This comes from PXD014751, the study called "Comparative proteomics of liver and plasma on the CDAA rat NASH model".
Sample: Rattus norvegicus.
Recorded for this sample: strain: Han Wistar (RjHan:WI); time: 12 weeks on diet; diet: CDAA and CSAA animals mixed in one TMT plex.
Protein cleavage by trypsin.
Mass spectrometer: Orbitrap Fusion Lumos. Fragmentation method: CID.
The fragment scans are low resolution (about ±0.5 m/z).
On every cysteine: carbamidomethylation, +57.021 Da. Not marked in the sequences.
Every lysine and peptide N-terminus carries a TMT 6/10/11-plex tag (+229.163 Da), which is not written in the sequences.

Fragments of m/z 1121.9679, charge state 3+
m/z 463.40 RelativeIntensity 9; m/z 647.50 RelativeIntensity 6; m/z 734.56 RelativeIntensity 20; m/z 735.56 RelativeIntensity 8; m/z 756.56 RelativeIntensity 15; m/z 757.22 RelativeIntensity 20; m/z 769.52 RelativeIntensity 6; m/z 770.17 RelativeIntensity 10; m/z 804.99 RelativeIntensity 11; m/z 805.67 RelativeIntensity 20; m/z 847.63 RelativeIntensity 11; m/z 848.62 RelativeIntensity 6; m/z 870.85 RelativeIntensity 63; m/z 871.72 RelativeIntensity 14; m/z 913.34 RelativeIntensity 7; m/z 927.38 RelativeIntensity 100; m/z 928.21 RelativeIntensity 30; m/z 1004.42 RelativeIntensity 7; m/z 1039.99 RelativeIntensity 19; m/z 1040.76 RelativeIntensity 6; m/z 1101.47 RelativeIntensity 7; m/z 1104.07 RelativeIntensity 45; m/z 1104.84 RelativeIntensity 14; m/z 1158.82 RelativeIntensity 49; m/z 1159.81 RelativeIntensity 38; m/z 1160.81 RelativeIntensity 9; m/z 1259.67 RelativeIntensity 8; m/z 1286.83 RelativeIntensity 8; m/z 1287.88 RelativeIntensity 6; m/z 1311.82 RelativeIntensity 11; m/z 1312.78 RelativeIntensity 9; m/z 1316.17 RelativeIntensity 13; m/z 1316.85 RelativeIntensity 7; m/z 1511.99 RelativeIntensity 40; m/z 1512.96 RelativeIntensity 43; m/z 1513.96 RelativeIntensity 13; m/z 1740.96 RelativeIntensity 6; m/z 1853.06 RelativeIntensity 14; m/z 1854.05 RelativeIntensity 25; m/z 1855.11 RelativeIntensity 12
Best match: VLVQVREEEPEAMLPGAQPTLISAISK
Certainty: high
Modifications: only the fixed ones; Formula: C144[13C]8H257N35[15N]2O45S; Explained intensity: 74%; Backbone bonds with an ion: 12 of 26; Protein's organism: Rattus norvegicus; Measured neutral mass: 3362.882 Da; Order taken from the database: V1-E9, P10-E11, P15-G16, P19-L21, A24-I25, S26-K27
Peak assignments:
  463.40 y2
  647.50 y4
  734.56 y5
  847.63 y6
  1158.82 y9
  1286.83 y10
  1511.99 y13
  756.56 y13++
  1311.82 b9
  769.52 b11++
  804.99 b12++
  870.85 b13++
  1853.06 b14
  927.38 b14++
  1004.42 b16++
  1039.99 b17++
  1104.07 b18++
  1259.67 b21++
  1316.17 b22++
  735.56 y5 13C
  848.62 y6 13C
  1159.81 y9 13C
  1287.88 y10 13C
  1312.78 b9 13C
  1512.96 y13 13C